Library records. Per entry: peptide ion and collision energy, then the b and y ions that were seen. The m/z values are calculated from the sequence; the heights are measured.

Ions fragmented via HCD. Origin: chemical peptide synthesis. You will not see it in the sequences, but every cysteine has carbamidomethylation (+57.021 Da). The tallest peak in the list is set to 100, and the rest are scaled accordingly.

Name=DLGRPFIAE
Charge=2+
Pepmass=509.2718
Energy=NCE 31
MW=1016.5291
  m/z 148.06 | rel_int 100 | assignment y1
  m/z 219.10 | rel_int 86 | assignment y2
  m/z 229.12 | rel_int 15 | assignment b2
  m/z 343.68 | rel_int 4 | assignment b6^2+
  m/z 400.23 | rel_int 9 | assignment b7^2+
  m/z 435.75 | rel_int 6 | assignment b8^2+
  m/z 442.24 | rel_int 22 | assignment b4
  m/z 576.30 | rel_int 4 | assignment y5
  m/z 686.36 | rel_int 66 | assignment b6
  m/z 789.43 | rel_int 71 | assignment y7
  m/z 799.45 | rel_int 88 | assignment b7
  m/z 870.48 | rel_int 49 | assignment b8
$$$$

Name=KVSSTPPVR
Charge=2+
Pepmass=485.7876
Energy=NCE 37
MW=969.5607
  m/z 175.12 | rel_int 13 | assignment y1
  m/z 228.17 | rel_int 6 | assignment b2
  m/z 315.20 | rel_int 1 | assignment b3
  m/z 371.24 | rel_int 3 | assignment y3
  m/z 468.29 | rel_int 29 | assignment y4
  m/z 503.28 | rel_int 1 | assignment b5
  m/z 569.34 | rel_int 7 | assignment y5
  m/z 656.37 | rel_int 15 | assignment y6
  m/z 743.40 | rel_int 100 | assignment y7
  m/z 842.47 | rel_int 32 | assignment y8
$$$$

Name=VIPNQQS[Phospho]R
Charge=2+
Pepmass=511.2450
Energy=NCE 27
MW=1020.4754
  m/z 175.12 | rel_int 1 | assignment y1
  m/z 213.16 | rel_int 18 | assignment b2
  m/z 405.17 | rel_int 100 | assignment y6^2+
  m/z 461.71 | rel_int 2 | assignment y7^2+
  m/z 809.33 | rel_int 68 | assignment y6
$$$$

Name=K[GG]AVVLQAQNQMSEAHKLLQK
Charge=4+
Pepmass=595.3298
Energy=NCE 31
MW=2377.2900
  m/z 147.11 | rel_int 12 | assignment y1
  m/z 256.66 | rel_int 3 | assignment b4^2+
  m/z 275.17 | rel_int 11 | assignment y2
  m/z 313.21 | rel_int 14 | assignment b5^2+
  m/z 314.18 | rel_int 8 | assignment b2
  m/z 377.23 | rel_int 25 | assignment b6^2+
  m/z 383.75 | rel_int 3 | assignment y6^2+
  m/z 388.26 | rel_int 9 | assignment y3
  m/z 412.75 | rel_int 8 | assignment b7^2+
  m/z 413.25 | rel_int 41 | assignment b3
  m/z 419.27 | rel_int 4 | assignment y7^2+
  m/z 501.34 | rel_int 7 | assignment y4
  m/z 512.32 | rel_int 100 | assignment b4
  m/z 518.94 | rel_int 4 | assignment y13^3+
  m/z 527.31 | rel_int 19 | assignment y9^2+
  m/z 533.80 | rel_int 3 | assignment b9^2+
  m/z 592.83 | rel_int 43 | assignment y10^2+
  m/z 625.40 | rel_int 88 | assignment b5
  m/z 629.43 | rel_int 9 | assignment y5
  m/z 656.86 | rel_int 24 | assignment y11^2+
  m/z 713.88 | rel_int 94 | assignment y12^2+
  m/z 753.46 | rel_int 38 | assignment b6
  m/z 766.49 | rel_int 10 | assignment y6
  m/z 777.91 | rel_int 36 | assignment y13^2+
  m/z 813.43 | rel_int 82 | assignment y14^2+
  m/z 824.50 | rel_int 17 | assignment b7
  m/z 837.53 | rel_int 5 | assignment y7
  m/z 877.45 | rel_int 11 | assignment y15^2+
  m/z 934.00 | rel_int 6 | assignment y16^2+
  m/z 952.56 | rel_int 5 | assignment b8
  m/z 966.57 | rel_int 6 | assignment y8
  m/z 1053.61 | rel_int 16 | assignment y9
  m/z 1184.65 | rel_int 9 | assignment y10
$$$$

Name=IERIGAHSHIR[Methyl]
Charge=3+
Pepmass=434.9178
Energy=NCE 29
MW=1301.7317
  m/z 189.13 | rel_int 33 | assignment y1
  m/z 220.14 | rel_int 20 | assignment y3^2+
  m/z 243.13 | rel_int 4 | assignment b2
  m/z 263.66 | rel_int 33 | assignment y4^2+
  m/z 302.22 | rel_int 21 | assignment y2
  m/z 332.19 | rel_int 22 | assignment y5^2+
  m/z 389.22 | rel_int 33 | assignment b7^2+
  m/z 432.74 | rel_int 19 | assignment b8^2+
  m/z 439.28 | rel_int 49 | assignment y3
  m/z 501.27 | rel_int 6 | assignment b9^2+
  m/z 526.31 | rel_int 100 | assignment y4
  m/z 530.81 | rel_int 11 | assignment y9^2+
  m/z 569.34 | rel_int 4 | assignment b5
  m/z 595.33 | rel_int 47 | assignment y10^2+
  m/z 640.38 | rel_int 85 | assignment b6
  m/z 777.44 | rel_int 17 | assignment b7
  m/z 864.47 | rel_int 4 | assignment b8
$$$$

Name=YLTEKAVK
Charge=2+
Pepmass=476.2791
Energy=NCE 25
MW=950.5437
  m/z 147.11 | rel_int 9 | assignment y1
  m/z 246.18 | rel_int 1 | assignment y2
  m/z 277.15 | rel_int 27 | assignment b2
  m/z 317.22 | rel_int 2 | assignment y3
  m/z 338.21 | rel_int 8 | assignment y6^2+
  m/z 378.20 | rel_int 3 | assignment b3
  m/z 394.75 | rel_int 11 | assignment y7^2+
  m/z 445.31 | rel_int 5 | assignment y4
  m/z 574.36 | rel_int 7 | assignment y5
  m/z 675.40 | rel_int 100 | assignment y6
  m/z 706.38 | rel_int 3 | assignment b6
  m/z 788.49 | rel_int 14 | assignment y7
  m/z 805.45 | rel_int 9 | assignment b7
$$$$

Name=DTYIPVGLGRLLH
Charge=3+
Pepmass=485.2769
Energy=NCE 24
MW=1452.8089
  m/z 156.08 | rel_int 5 | assignment y1
  m/z 217.08 | rel_int 9 | assignment b2
  m/z 380.15 | rel_int 8 | assignment b3
  m/z 383.24 | rel_int 2 | assignment y7^2+
  m/z 432.77 | rel_int 2 | assignment y8^2+
  m/z 481.30 | rel_int 100 | assignment y9^2+
  m/z 493.23 | rel_int 2 | assignment b4
  m/z 537.84 | rel_int 20 | assignment y10^2+
  m/z 538.35 | rel_int 11 | assignment y4
  m/z 595.37 | rel_int 2 | assignment y5
  m/z 619.37 | rel_int 17 | assignment y11^2+
  m/z 765.47 | rel_int 6 | assignment y7
  m/z 864.54 | rel_int 1 | assignment y8
  m/z 961.59 | rel_int 4 | assignment y9
$$$$

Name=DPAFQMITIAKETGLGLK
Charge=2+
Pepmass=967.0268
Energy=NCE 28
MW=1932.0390
  m/z 147.11 | rel_int 5 | assignment y1
  m/z 213.09 | rel_int 8 | assignment b2
  m/z 260.20 | rel_int 3 | assignment y2
  m/z 284.12 | rel_int 34 | assignment b3
  m/z 317.22 | rel_int 11 | assignment y3
  m/z 430.30 | rel_int 2 | assignment y4
  m/z 431.19 | rel_int 20 | assignment b4
  m/z 487.32 | rel_int 6 | assignment y5
  m/z 559.25 | rel_int 26 | assignment b5
  m/z 588.37 | rel_int 9 | assignment y6
  m/z 687.90 | rel_int 3 | assignment y13^2+
  m/z 690.29 | rel_int 30 | assignment b6
  m/z 717.41 | rel_int 11 | assignment y7
  m/z 751.93 | rel_int 13 | assignment y14^2+
  m/z 803.38 | rel_int 24 | assignment b7
  m/z 808.92 | rel_int 1 | assignment b15^2+
  m/z 825.47 | rel_int 24 | assignment y15^2+
  m/z 837.43 | rel_int 2 | assignment b16^2+
  m/z 845.51 | rel_int 15 | assignment y8
  m/z 860.99 | rel_int 9 | assignment y16^2+
  m/z 893.97 | rel_int 2 | assignment b17^2+
  m/z 904.42 | rel_int 10 | assignment b8
  m/z 909.51 | rel_int 100 | assignment y17^2+
  m/z 916.55 | rel_int 35 | assignment y9
  m/z 1017.51 | rel_int 5 | assignment b9
  m/z 1029.63 | rel_int 17 | assignment y10
  m/z 1088.54 | rel_int 4 | assignment b10
  m/z 1130.68 | rel_int 44 | assignment y11
  m/z 1243.76 | rel_int 27 | assignment y12
  m/z 1345.68 | rel_int 2 | assignment b12
  m/z 1374.80 | rel_int 22 | assignment y13
  m/z 1446.73 | rel_int 2 | assignment b13
  m/z 1502.86 | rel_int 15 | assignment y14
  m/z 1649.93 | rel_int 3 | assignment y15
$$$$

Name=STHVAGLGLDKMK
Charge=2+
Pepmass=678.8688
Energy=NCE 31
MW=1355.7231
  m/z 147.11 | rel_int 14 | assignment y1
  m/z 189.09 | rel_int 3 | assignment b2
  m/z 278.15 | rel_int 17 | assignment y2
  m/z 326.15 | rel_int 100 | assignment b3
  m/z 406.25 | rel_int 20 | assignment y3
  m/z 425.21 | rel_int 50 | assignment b4
  m/z 496.25 | rel_int 25 | assignment b5
  m/z 521.28 | rel_int 10 | assignment y4
  m/z 540.30 | rel_int 8 | assignment b11^2+
  m/z 553.27 | rel_int 8 | assignment b6
  m/z 584.83 | rel_int 61 | assignment y11^2+
  m/z 605.82 | rel_int 6 | assignment b12^2+
  m/z 635.35 | rel_int 6 | assignment y12^2+
  m/z 666.36 | rel_int 12 | assignment b7
  m/z 691.38 | rel_int 20 | assignment y6
  m/z 723.38 | rel_int 7 | assignment b8
  m/z 804.46 | rel_int 8 | assignment y7
  m/z 836.46 | rel_int 4 | assignment b9
  m/z 861.49 | rel_int 43 | assignment y8
  m/z 932.52 | rel_int 97 | assignment y9
  m/z 951.49 | rel_int 20 | assignment b10
  m/z 1031.59 | rel_int 42 | assignment y10
  m/z 1079.58 | rel_int 3 | assignment b11
  m/z 1210.62 | rel_int 2 | assignment b12
$$$$

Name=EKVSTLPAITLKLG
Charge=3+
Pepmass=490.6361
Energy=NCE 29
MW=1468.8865
  m/z 189.12 | rel_int 12 | assignment y2
  m/z 258.14 | rel_int 5 | assignment b2
  m/z 266.18 | rel_int 3 | assignment y5^2+
  m/z 317.22 | rel_int 22 | assignment y3
  m/z 322.72 | rel_int 6 | assignment y6^2+
  m/z 357.21 | rel_int 4 | assignment b3
  m/z 378.22 | rel_int 5 | assignment b7^2+
  m/z 406.77 | rel_int 100 | assignment y8^2+
  m/z 413.74 | rel_int 2 | assignment b8^2+
  m/z 430.30 | rel_int 18 | assignment y4
  m/z 444.25 | rel_int 3 | assignment b4
  m/z 520.80 | rel_int 3 | assignment b10^2+
  m/z 531.35 | rel_int 50 | assignment y5
  m/z 545.29 | rel_int 8 | assignment b5
  m/z 577.34 | rel_int 2 | assignment b11^2+
  m/z 644.43 | rel_int 31 | assignment y6
  m/z 658.38 | rel_int 31 | assignment b6
  m/z 715.47 | rel_int 20 | assignment y7
  m/z 812.52 | rel_int 22 | assignment y8
  m/z 826.47 | rel_int 22 | assignment b8
  m/z 1040.60 | rel_int 2 | assignment b10
$$$$

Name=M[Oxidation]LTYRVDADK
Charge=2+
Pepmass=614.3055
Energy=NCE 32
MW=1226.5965
  m/z 147.11 | rel_int 79 | assignment y1
  m/z 261.13 | rel_int 31 | assignment b2
  m/z 262.14 | rel_int 40 | assignment y2
  m/z 333.18 | rel_int 71 | assignment y3
  m/z 341.17 | rel_int 1 | assignment b5^2+
  m/z 362.17 | rel_int 10 | assignment b3
  m/z 433.72 | rel_int 1 | assignment y7^2+
  m/z 448.20 | rel_int 13 | assignment y4
  m/z 484.25 | rel_int 17 | assignment y8^2+
  m/z 540.79 | rel_int 12 | assignment y9^2+
  m/z 547.27 | rel_int 13 | assignment y5
  m/z 681.34 | rel_int 6 | assignment b5
  m/z 703.37 | rel_int 11 | assignment y6
  m/z 780.41 | rel_int 4 | assignment b6
  m/z 866.44 | rel_int 31 | assignment y7
  m/z 895.43 | rel_int 46 | assignment b7
  m/z 966.47 | rel_int 13 | assignment b8
  m/z 967.48 | rel_int 100 | assignment y8
  m/z 1080.57 | rel_int 15 | assignment y9
  m/z 1081.50 | rel_int 42 | assignment b9
$$$$

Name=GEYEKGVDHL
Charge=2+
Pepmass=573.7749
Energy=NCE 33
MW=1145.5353
  m/z 132.10 | rel_int 3 | assignment y1
  m/z 187.07 | rel_int 49 | assignment b2
  m/z 269.16 | rel_int 58 | assignment y2
  m/z 334.69 | rel_int 10 | assignment y6^2+
  m/z 350.13 | rel_int 41 | assignment b3
  m/z 384.19 | rel_int 33 | assignment y3
  m/z 399.21 | rel_int 6 | assignment y7^2+
  m/z 479.18 | rel_int 16 | assignment b4
  m/z 480.74 | rel_int 76 | assignment y8^2+
  m/z 483.26 | rel_int 10 | assignment y4
  m/z 508.23 | rel_int 45 | assignment b9^2+
  m/z 540.28 | rel_int 100 | assignment y5
  m/z 545.26 | rel_int 10 | assignment y9^2+
  m/z 607.27 | rel_int 5 | assignment b5
  m/z 664.29 | rel_int 9 | assignment b6
  m/z 668.37 | rel_int 87 | assignment y6
  m/z 763.36 | rel_int 11 | assignment b7
  m/z 797.42 | rel_int 49 | assignment y7
  m/z 878.39 | rel_int 79 | assignment b8
  m/z 960.48 | rel_int 49 | assignment y8
  m/z 1015.45 | rel_int 11 | assignment b9
$$$$